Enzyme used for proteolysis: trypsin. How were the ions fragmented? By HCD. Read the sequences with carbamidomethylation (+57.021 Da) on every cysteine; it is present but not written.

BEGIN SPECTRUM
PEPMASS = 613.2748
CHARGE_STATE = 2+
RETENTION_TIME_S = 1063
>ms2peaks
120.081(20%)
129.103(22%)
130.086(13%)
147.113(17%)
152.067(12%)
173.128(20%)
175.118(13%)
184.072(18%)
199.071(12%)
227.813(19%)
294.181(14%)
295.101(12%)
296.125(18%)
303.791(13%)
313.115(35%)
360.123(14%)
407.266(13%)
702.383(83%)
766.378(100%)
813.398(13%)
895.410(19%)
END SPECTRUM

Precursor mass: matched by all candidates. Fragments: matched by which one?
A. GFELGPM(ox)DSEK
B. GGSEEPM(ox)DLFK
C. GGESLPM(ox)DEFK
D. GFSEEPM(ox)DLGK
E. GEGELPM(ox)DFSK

(B)

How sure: confident, 99%
Ion assignments:
120.081 → imm F
129.103 → y1-H2O
130.086 → y1-NH3
147.113 → y1
184.072 → b3-H2O
294.181 → y2
313.115 → b4-H2O
360.123 → internal PM(ox)D
407.266 → y3
702.383 → y6-CH4SO
766.378 → y6
895.410 → y7